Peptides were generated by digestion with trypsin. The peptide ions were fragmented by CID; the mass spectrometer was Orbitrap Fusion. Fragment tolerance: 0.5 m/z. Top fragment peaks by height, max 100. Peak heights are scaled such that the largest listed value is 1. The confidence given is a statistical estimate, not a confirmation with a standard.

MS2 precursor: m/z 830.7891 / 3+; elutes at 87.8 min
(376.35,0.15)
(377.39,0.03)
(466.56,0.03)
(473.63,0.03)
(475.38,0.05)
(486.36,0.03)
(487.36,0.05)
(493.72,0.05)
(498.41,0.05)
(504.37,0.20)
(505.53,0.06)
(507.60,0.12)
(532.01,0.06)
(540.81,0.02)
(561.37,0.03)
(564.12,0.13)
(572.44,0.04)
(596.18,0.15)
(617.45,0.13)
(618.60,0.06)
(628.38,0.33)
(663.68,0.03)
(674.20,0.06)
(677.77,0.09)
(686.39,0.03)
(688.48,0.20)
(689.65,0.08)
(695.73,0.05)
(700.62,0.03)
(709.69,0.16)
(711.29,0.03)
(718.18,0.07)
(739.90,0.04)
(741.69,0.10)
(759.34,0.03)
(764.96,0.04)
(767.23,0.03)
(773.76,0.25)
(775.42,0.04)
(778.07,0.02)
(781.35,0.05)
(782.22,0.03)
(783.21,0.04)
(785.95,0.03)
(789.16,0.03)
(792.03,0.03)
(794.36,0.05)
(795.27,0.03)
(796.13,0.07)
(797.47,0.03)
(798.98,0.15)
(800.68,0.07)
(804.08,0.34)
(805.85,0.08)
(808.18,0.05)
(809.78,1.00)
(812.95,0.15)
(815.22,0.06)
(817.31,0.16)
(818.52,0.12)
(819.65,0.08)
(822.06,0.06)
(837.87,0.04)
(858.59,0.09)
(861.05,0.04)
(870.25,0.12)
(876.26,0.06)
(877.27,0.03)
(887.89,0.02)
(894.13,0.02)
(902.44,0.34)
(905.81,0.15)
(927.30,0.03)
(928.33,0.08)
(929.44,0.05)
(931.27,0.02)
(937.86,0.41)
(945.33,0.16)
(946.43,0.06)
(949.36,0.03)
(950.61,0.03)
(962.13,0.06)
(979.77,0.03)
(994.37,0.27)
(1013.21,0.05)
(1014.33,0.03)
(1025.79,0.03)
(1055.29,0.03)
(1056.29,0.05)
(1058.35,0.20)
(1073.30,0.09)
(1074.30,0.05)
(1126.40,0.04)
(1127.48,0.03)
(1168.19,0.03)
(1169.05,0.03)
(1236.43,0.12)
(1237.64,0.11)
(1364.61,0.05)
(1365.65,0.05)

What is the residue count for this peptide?
17 amino acid residues.

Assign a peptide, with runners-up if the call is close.
[TMT6plex]-M[Oxidation]AIITTHLQYQQEAIQK[TMT6plex] (0.90)

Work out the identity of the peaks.
376.35 is y1; 504.37 is y2; 617.45 is y3; 688.48 is y4; 817.31 is y5; 945.33 is y6; 1364.61 is y9; 561.37 is b3; 775.42 is b5; 507.60 is b7(2+); 564.12 is b8(2+); 709.69 is b10(2+); 773.76 is b11(2+); 902.44 is b13(2+); 937.86 is b14(2+); 994.37 is b15(2+); 1058.35 is b16(2+); 798.98 is y11-H2O(2+); 858.59 is y12(2+) or b6-H2O; 505.53 is y2 isotope; 618.60 is y3 isotope; 689.65 is y4 isotope; 946.43 is y6 isotope; 1365.65 is y9 isotope

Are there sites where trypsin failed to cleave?
Count: 0.

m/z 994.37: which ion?
m/z: 994.37 | Ion: b15(2+) | Description: the first 15 residues (MAIITTHLQYQQEAI), charge 2+

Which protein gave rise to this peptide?
BLOC-1-related complex subunit 7 (BORCS7, Q96B45), residues 73 to 89.

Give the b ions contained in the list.
b3, b5, b7, b8, b10, b11, b13, b14, b15 and b16.